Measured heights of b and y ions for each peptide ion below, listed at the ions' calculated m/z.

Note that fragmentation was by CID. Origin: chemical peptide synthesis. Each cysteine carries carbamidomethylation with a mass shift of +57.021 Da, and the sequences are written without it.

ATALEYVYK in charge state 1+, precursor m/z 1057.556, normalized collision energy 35
310.176, 9% <y2> | 357.213, 5% <b4> | 409.245, 27% <y3> | 486.256, 15% <b5> | 572.308, 100% <y4> |
649.319, 66% <b6> | 701.350, 32% <y5> | 748.388, 67% <b7> | 814.435, 24% <y6> | 885.472, 24% <y7> |
911.451, 27% <b8> | 986.519, 4% <y8>

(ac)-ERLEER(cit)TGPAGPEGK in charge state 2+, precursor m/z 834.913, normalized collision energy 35
487.251, 2% <y5> | 570.288, 4% <b4> | 655.341, 2% <y7> | 699.331, 3% <b5> | 712.362, 5% <y8> |
733.350, 4% <b13²⁺> | 749.386, 4% <y14²⁺> | 761.860, 1% <b14²⁺> | 813.410, 100% <y9> | 957.464, 1% <b7> |
970.495, 1% <y10> | 1099.538, 2% <y11> | 1111.538, 1% <b9> | 1182.575, 3% <b10> | 1239.596, 1% <b11> |
1465.692, 2% <b13>

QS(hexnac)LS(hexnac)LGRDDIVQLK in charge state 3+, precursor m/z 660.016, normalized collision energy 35
260.197, 11% <y2> | 300.708, 1% <y5²⁺> | 388.255, 4% <y3> | 419.177, 7% <b2> | 487.324, 6% <y4> |
493.785, 12% <y8²⁺> | 522.296, 27% <y9²⁺> | 532.261, 2% <b3> | 574.793, 5% <b7²⁺> | 578.838, 21% <y10²⁺> |
600.408, 69% <y5> | 632.307, 6% <b8²⁺> | 715.435, 29% <y6> | 723.894, 49% <y11²⁺> | 746.362, 2% <b10²⁺> |
780.436, 100% <y12²⁺> | 830.462, 7% <y7> | 859.926, 5% <b12²⁺> | 916.468, 18% <b13²⁺> | 925.491, 4% <y13²⁺> |
1043.584, 6% <y9>

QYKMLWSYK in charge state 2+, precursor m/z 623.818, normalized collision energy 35
276.136, 1% <b4²⁺> | 292.129, 9% <b2> | 310.176, 15% <y2> | 397.208, 53% <y3> | 414.210, 2% <y6²⁺> |
420.224, 21% <b3> | 425.718, 2% <b6²⁺> | 469.234, 6% <b7²⁺> | 478.257, 34% <y7²⁺> | 550.765, 25% <b8²⁺> |
551.265, 9% <b4> | 559.789, 15% <y8²⁺> | 583.287, 80% <y4> | 664.349, 7% <b5> | 696.372, 86% <y5> |
827.412, 100% <y6> | 850.428, 7% <b6> | 937.460, 6% <b7> | 955.507, 75% <y7> | 1100.523, 18% <b8> |
1118.570, 6% <y8>

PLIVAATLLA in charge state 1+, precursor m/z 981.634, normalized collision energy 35
423.297, 3% <b4> | 494.334, 4% <b5> | 565.371, 8% <b6> | 658.413, 1% <y7> | 666.419, 12% <b7> |
771.497, 2% <y8> | 779.503, 51% <b8> | 884.582, 4% <y9> | 892.587, 100% <b9>

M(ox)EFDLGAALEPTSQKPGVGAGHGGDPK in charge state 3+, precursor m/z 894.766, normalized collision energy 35
277.085, 3% <b2> | 359.193, 1% <y3> | 424.154, 5% <b3> | 524.762, 1% <y12²⁺> | 539.181, 6% <b4> |
588.810, 4% <y13²⁺> | 610.294, 1% <y6> | 652.265, 6% <b5> | 667.316, 3% <y7> | 696.355, 4% <y15²⁺> |
709.286, 2% <b6> | 738.353, 3% <y8> | 746.879, 2% <y16²⁺> | 780.323, 9% <b7> | 795.374, 27% <y9> |
817.890, 13% <b15²⁺> | 851.360, 9% <b8> | 859.926, 13% <y18²⁺> | 866.417, 8% <b16²⁺> | 916.469, 11% <y19²⁺> |
944.461, 1% <b18²⁺> | 951.464, 10% <y11> | 964.444, 7% <b9> | 972.972, 3% <b19²⁺> | 987.506, 12% <y21²⁺> |
1008.491, 5% <b20²⁺> | 1016.016, 49% <y22²⁺> | 1037.001, 12% <b21²⁺> | 1048.517, 7% <y12> | 1072.558, 15% <y23²⁺> |
1093.487, 8% <b10> | 1105.531, 3% <b22²⁺> | 1130.072, 19% <y24²⁺> | 1134.042, 2% <b23²⁺> | 1162.552, 2% <b24²⁺> |
1176.612, 2% <y13> | 1190.540, 2% <b11> | 1203.606, 20% <y25²⁺> | 1220.066, 100% <b25²⁺> | 1268.592, 2% <b26²⁺> |
1378.620, 1% <b13> | 1391.703, 2% <y15> | 1589.803, 1% <y17>

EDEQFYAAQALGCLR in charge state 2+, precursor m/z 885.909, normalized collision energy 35
288.203, 5% <y2> | 374.119, 2% <b3> | 448.234, 18% <y3> | 502.178, 4% <b4> | 505.255, 100% <y4> |
618.339, 46% <y5> | 649.246, 12% <b5> | 689.376, 61% <y6> | 699.353, 3% <y12²⁺> | 763.875, 3% <y13²⁺> |
812.310, 20% <b6> | 817.435, 55% <y7> | 954.384, 22% <b8> | 959.509, 73% <y9> | 1082.443, 21% <b9> |
1122.572, 64% <y10> | 1153.480, 28% <b10> | 1266.564, 55% <b11> | 1269.641, 23% <y11> | 1323.585, 12% <b12> |
1397.699, 3% <y12> | 1483.616, 7% <b13> | 1596.700, 8% <b14>

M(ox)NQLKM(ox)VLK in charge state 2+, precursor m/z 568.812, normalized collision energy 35
253.654, 2% <y4²⁺> | 260.197, 37% <y2> | 262.086, 10% <b2> | 316.165, 1% <b5²⁺> | 317.701, 2% <y5²⁺> |
359.265, 30% <y3> | 374.243, 16% <y6²⁺> | 390.144, 17% <b3> | 438.273, 84% <y7²⁺> | 439.217, 14% <b7²⁺> |
495.759, 37% <b8²⁺> | 503.228, 63% <b4> | 506.301, 88% <y4> | 631.323, 33% <b5> | 634.396, 17% <y5> |
747.480, 33% <y6> | 778.359, 12% <b6> | 875.538, 36% <y7> | 877.427, 32% <b7> | 989.581, 36% <y8> |
990.511, 100% <b8>

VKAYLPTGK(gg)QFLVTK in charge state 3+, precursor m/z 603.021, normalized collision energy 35
228.171, 22% <b2> | 230.660, 4% <y4²⁺> | 248.160, 18% <y2> | 299.208, 4% <b3> | 347.229, 16% <y3> |
368.224, 1% <y6²⁺> | 387.231, 2% <b7²⁺> | 460.313, 12% <y4> | 462.271, 7% <b4> | 489.293, 10% <y7²⁺> |
517.803, 26% <y8²⁺> | 536.811, 11% <b9²⁺> | 568.327, 7% <y9²⁺> | 575.355, 55% <b5> | 607.381, 17% <y5> |
616.854, 97% <y10²⁺> | 672.408, 2% <b6> | 673.396, 30% <y11²⁺> | 674.375, 32% <b11²⁺> | 730.917, 9% <b12²⁺> |
735.440, 23% <y6> | 754.927, 29% <y12²⁺> | 773.456, 15% <b7> | 780.451, 9% <b13²⁺> | 790.446, 100% <y13²⁺> |
830.477, 9% <b8> | 854.493, 5% <y14²⁺> | 977.578, 2% <y7> | 1034.599, 7% <y8> | 1072.615, 1% <b9> |
1135.647, 2% <y9> | 1232.700, 8% <y10>

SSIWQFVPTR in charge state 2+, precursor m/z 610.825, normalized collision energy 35
175.071, 2% <b2> | 276.167, 2% <y2> | 288.155, 3% <b3> | 373.219, 100% <y3> | 374.211, 12% <y6²⁺> |
467.251, 11% <y7²⁺> | 472.288, 27% <y4> | 474.235, 13% <b4> | 523.793, 17% <y8²⁺> | 567.309, 12% <y9²⁺> |
602.293, 45% <b5> | 619.356, 31% <y5> | 747.415, 21% <y6> | 749.362, 14% <b6> | 848.430, 51% <b7> |
933.494, 20% <y7> | 945.483, 4% <b8> | 1046.578, 4% <y8>

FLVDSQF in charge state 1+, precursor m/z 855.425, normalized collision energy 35
261.160, 5% <b2> | 294.145, 5% <y2> | 360.228, 5% <b3> | 381.177, 5% <y3> | 475.255, 21% <b4> |
496.204, 10% <y4> | 562.287, 22% <b5> | 595.272, 23% <y5> | 690.346, 100% <b6> | 708.356, 3% <y6>

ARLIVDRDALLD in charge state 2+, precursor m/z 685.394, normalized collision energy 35
228.146, 3% <b2> | 247.129, 2% <y2> | 341.230, 4% <b3> | 409.206, 2% <y7²⁺> | 412.759, 7% <b7²⁺> |
431.250, 2% <y4> | 454.314, 5% <b4> | 470.272, 85% <b8²⁺> | 505.791, 13% <b9²⁺> | 515.282, 1% <y9²⁺> |
553.382, 10% <b5> | 562.333, 41% <b10²⁺> | 571.824, 6% <y10²⁺> | 618.875, 100% <b11²⁺> | 649.875, 10% <y11²⁺> |
668.409, 59% <b6> | 702.378, 52% <y6> | 817.405, 8% <y7> | 824.510, 2% <b7> | 916.473, 10% <y8> |
939.537, 2% <b8> | 1010.574, 2% <b9> | 1029.557, 8% <y9> | 1123.658, 1% <b10> | 1142.642, 18% <y10>